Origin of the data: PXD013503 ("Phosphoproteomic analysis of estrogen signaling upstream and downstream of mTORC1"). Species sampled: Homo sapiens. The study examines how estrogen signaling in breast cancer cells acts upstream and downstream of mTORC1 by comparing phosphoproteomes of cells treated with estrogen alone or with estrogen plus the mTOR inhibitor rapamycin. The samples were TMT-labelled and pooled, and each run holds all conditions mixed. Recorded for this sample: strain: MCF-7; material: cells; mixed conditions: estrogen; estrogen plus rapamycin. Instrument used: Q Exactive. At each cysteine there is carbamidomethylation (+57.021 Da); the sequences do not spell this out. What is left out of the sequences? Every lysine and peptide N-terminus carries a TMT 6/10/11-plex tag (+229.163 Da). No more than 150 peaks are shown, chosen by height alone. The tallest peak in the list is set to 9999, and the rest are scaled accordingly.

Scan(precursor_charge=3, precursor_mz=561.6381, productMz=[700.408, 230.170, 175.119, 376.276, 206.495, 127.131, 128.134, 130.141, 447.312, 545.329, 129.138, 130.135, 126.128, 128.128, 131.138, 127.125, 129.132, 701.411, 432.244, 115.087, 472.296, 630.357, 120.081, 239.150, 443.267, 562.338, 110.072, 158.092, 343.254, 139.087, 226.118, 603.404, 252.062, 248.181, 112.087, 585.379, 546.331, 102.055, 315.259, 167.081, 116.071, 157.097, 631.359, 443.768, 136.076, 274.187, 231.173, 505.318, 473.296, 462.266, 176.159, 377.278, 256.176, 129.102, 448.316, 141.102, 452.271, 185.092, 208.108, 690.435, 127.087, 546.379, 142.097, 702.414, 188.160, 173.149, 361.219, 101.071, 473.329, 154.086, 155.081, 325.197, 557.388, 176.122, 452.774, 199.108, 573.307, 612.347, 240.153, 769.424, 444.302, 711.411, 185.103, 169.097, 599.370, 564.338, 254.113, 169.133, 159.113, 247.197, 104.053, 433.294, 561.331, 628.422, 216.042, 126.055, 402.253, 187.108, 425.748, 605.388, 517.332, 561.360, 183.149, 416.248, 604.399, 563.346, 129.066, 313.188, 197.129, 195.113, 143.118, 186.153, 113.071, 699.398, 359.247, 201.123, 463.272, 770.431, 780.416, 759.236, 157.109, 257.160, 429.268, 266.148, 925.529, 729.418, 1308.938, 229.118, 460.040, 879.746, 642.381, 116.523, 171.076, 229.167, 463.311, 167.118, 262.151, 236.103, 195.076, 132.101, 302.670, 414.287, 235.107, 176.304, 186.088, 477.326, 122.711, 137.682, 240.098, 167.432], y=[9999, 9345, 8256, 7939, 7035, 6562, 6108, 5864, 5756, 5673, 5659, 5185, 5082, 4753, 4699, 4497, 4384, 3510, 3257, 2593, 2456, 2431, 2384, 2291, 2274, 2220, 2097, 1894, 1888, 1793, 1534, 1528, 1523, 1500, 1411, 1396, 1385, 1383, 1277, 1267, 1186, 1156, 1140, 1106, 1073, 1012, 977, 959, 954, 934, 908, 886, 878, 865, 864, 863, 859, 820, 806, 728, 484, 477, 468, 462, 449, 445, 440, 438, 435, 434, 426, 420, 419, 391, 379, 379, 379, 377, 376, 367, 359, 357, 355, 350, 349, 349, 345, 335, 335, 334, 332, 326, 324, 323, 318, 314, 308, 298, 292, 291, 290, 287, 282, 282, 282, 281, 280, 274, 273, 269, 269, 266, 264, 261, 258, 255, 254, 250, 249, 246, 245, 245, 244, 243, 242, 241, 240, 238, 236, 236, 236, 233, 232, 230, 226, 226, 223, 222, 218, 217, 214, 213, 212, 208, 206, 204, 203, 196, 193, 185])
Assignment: LELDVRS(ph)VTSVR [good, 95%]
Calculated monoisotopic mass: 1681.8967 Da
Mass error: -2.5 ppm
Share of listed intensity explained: 56%
Protein match: Ribosome biogenesis protein SLX9 homolog (SLX9, Q9NSI2)
Residues: 67-78
Taxon: Homo sapiens
Observed mass: 1681.892 Da
Order taken from the database: V5-V8
Ions assigned: 102.055 -> imm(E) | 112.087 -> imm(R-NH3) | 126.128 -> tag reporter | 127.125 -> tag reporter | 127.131 -> tag reporter | 128.128 -> tag reporter | 128.134 -> tag reporter | 129.132 -> tag reporter | 129.138 -> tag reporter | 130.135 -> tag reporter | 130.141 -> tag reporter | 131.138 -> tag reporter | 157.109 -> y1-H2O | 158.092 -> y1-NH3 | 175.119 -> y1 | 176.122 -> y1 M+1 | 230.170 -> whole tag | 231.173 -> whole tag M+1 | 256.176 -> y2-H2O | 257.160 -> y2-NH3 | 274.187 -> y2 | 315.259 -> a1 | 343.254 -> b1 | 361.219 -> y3 | 443.267 -> y8-H3PO4^2+ | 443.768 -> y8-H3PO4^2+ M+1 | 444.302 -> a2 | 462.266 -> y4 | 463.272 -> y4 M+1 | 472.296 -> b2 | 473.296 -> b2 M+1 | 557.388 -> a3 | 585.379 -> b3 | 630.357 -> y6-H3PO4 | 631.359 -> y6-H3PO4 M+1 | 700.408 -> b4 | 701.411 -> b4 M+1 | 702.414 -> b4 M+2